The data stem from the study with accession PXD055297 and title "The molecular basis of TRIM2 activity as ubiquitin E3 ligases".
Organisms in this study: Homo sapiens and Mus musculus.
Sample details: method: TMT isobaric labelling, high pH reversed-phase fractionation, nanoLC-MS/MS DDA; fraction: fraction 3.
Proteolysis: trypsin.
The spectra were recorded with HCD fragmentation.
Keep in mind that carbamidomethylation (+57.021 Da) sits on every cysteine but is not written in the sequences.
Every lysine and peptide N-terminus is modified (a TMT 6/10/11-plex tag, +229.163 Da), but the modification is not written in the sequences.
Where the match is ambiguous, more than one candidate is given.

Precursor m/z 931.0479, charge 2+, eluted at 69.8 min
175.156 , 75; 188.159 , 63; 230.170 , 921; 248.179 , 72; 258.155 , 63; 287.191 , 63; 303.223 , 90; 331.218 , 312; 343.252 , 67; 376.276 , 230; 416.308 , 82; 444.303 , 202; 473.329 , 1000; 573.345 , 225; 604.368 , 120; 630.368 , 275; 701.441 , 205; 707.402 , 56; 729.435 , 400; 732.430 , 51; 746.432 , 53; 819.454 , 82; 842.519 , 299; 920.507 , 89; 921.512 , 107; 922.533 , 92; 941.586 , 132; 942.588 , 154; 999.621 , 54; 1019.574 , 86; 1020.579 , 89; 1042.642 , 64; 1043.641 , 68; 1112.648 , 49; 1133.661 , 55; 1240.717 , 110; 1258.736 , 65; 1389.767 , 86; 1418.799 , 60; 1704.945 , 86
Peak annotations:
376.276 → y1
473.329 → y2
604.368 → y3
732.430 → y4
819.454 → y5
920.507 → y6
1019.574 → y7
331.218 → b1
444.303 → b2
573.345 → b3
630.368 → b4
729.435 → b5
842.519 → b6
941.586 → b7
1042.642 → b8
303.223 → a1
416.308 → a2
701.441 → a5
922.533 → precursor-NH3++
230.170 → intact tag
942.588 → b7 isotope
1020.579 → y7 isotope
1043.641 → b8 isotope
Match: TIEGVIVTSQMPK
Conf.: very strong, 99%
Modifications: only the fixed ones
Formula: C77[13C]8H147N17[15N]2O24S
Calculated mass: 1860.0796 Da
Error: +0.9 ppm
Bonds covered: 12 of 12
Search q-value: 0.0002
Protein: AP-3 complex subunit mu-2 (Ap3m2, Q8R2R9)
Organism: Mus musculus